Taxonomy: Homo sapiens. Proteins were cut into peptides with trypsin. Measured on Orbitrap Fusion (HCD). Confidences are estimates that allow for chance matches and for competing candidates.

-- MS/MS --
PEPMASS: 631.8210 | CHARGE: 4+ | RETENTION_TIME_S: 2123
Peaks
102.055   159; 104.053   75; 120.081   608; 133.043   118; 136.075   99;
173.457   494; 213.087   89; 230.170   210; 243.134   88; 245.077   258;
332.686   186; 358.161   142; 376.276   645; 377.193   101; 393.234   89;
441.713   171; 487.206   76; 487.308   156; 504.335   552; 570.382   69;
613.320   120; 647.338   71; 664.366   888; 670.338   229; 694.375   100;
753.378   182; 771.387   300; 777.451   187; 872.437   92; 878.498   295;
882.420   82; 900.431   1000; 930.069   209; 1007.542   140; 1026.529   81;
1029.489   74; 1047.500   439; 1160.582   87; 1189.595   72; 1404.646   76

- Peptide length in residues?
  The peptide has 17 residues.

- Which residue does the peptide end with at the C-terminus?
  It is lysine (K).

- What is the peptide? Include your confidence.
  (tmt)-YYGGTEFIDELETLC(cam)QK(tmt) - 99%

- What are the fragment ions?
  102.055 E immonium; 120.081 F immonium; 133.043 C(cam) immonium; 136.075 Y immonium; 230.170 intact tag; 243.134 internal-EL; 245.077 internal-DE; 332.686 y3^2; 358.161 internal-IDE; 376.276 y1; 393.234 b1; 487.206 internal-DELE; 487.308 y2-NH3; 504.335 y2; 613.320 b3; 647.338 y3-NH3; 664.366 y3; 670.338 b4; 753.378 b5-H2O; 771.387 b5; 777.451 y4; 872.437 a6; 878.498 y5; 882.420 b6-H2O; 900.431 b6; 1007.542 y6; 1029.489 b7-H2O; 1047.500 b7; 1160.582 b8; 1404.646 b10

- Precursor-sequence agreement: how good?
  Using the theoretical m/z of 631.8225, one obtains an error of -2.4 ppm.